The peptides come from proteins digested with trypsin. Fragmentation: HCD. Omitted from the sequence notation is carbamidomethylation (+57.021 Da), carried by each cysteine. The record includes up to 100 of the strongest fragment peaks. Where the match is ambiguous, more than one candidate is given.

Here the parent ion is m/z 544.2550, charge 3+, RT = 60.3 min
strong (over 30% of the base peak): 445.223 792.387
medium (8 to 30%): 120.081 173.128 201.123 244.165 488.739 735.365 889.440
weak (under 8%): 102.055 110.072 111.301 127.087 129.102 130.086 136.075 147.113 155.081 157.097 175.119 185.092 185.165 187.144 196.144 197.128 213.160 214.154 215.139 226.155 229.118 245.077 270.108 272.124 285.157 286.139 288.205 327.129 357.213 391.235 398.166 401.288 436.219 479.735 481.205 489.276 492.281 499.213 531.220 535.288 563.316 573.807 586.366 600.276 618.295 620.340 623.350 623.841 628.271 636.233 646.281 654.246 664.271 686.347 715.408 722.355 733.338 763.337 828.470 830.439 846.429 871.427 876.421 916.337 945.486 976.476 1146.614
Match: HENESGFDEGQIIR (confidence 90%)
Monoisotopic mass: 1629.7383 Da
Mass error: +3.0 ppm
Matched intensity: 8%
Bonds covered: 7 of 13
Observed mass: 1629.743 Da
Order not shown by the fragments: H1-G6, G10-Q11
Labelled peaks: 120.08 is imm F, 586.37 is y5, 654.25 is b6, 830.44 is y7, 175.12 is y1, 110.07 is imm H, 401.29 is y3, 102.06 is imm E, 288.21 is y2, 636.23 is b6-H2O, 715.41 is y6, 916.34 is b8